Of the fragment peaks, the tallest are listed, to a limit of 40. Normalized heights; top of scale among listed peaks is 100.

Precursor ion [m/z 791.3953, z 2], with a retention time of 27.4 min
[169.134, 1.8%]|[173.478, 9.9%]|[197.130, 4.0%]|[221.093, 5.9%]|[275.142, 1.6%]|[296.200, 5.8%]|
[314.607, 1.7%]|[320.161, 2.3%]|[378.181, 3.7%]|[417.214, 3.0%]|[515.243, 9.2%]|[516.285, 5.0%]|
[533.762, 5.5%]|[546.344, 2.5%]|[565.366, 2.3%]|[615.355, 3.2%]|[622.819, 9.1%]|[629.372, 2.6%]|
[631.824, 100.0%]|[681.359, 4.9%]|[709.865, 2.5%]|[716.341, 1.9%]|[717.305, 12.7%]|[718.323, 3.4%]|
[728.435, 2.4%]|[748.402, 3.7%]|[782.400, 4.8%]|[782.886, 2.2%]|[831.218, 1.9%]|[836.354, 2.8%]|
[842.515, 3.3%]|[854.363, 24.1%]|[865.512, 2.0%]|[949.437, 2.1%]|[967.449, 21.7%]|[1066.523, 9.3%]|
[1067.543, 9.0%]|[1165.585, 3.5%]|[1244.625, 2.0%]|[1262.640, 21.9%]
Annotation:
y3	378.18
y4	515.24
y6	717.31
y7	854.36
y8	967.45
y9	1066.52
y9(2+)	533.76
y10	1165.59
y11	1262.64
y11(2+)	631.82
y12(2+)	681.36
y13(2+)	709.87
b2	221.09
b3	320.16
b4	417.21
b5	516.29
b6	615.36
b7	728.44
y7-H2O	836.35
y8-H2O	949.44
y11-H2O	1244.63
y11-H2O(2+)	622.82
prec-H2O(2+)	782.40
prec-NH3(2+)	782.89
internal-VP-CO	169.13
internal-VP	197.13
internal-VPV	296.20
internal-PVVLH	546.34
Top hit: YGVPVVLHSDHC[Carbamidomethyl]AK - 0.99
Modifications: carbamidomethylation on C12
Elemental formula: C70H108N20O20S
Monoisotopic mass: 1580.7769 Da
Precursor mass error: -0.6 ppm
Intensity explained: 87%
Backbone bonds with an ion: 10 of 13
Protein: Fructose-bisphosphate aldolase (SJAG_01310, B6K0B6)
Protein's organism: Schizosaccharomyces japonicus
Observed mass: 1580.776 Da
Cleavage: one end was not made by the enzyme
Order taken from the database: S9-D10, C12-K14

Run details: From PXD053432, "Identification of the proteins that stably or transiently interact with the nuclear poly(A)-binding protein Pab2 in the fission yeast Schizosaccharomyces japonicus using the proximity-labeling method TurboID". The sample comes from Schizosaccharomyces japonicus. Sample details: material: vegetative cells; genotype: parental strain (untagged); treatment: no bait (parental control); extract: streptavidin enrichment of biotinylated proteins. The digesting enzyme was trypsin. Acquisition: HCD on Orbitrap Fusion.